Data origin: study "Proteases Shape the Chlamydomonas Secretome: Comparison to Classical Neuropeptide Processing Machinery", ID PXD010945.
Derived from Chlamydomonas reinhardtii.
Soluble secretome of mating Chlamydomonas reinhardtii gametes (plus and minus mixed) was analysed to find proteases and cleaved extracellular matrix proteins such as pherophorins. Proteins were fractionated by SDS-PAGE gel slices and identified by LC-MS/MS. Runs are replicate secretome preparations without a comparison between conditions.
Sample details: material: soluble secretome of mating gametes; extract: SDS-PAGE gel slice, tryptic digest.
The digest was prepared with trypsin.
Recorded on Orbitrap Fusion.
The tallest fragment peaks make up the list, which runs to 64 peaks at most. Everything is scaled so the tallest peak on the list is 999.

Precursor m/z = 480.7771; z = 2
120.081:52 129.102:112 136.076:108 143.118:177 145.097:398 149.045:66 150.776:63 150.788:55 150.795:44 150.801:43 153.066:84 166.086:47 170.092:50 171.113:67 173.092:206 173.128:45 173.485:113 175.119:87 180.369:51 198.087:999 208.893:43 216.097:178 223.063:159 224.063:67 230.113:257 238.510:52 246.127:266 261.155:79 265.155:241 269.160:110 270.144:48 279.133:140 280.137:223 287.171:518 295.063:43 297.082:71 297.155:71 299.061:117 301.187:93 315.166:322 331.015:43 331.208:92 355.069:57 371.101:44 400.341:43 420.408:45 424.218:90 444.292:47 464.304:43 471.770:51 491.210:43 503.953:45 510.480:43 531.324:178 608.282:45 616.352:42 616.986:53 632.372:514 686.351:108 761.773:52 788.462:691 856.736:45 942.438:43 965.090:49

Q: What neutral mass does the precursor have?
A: Evaluating 2 × (m/z − 1.00728) gives 959.540 Da.

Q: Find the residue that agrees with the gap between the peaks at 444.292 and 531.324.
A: The observed gap, 87.032, agrees with the residue mass of serine (S), 87.032.

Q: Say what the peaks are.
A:
y1: 175.12
y3: 331.21
y4: 444.29
y5: 531.32
y6: 632.37
y8: 788.46
b2: 173.09
b3: 230.11
a2: 145.10
precursor-H2O(2+): 471.77

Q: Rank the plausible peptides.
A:
- TAGVTSIGVR, probability 99%

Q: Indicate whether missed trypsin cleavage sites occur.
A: Count: 0.

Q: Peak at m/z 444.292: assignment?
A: The peak at m/z 444.292 belongs to y4, i.e. the last 4 residues (IGVR), charge 1+.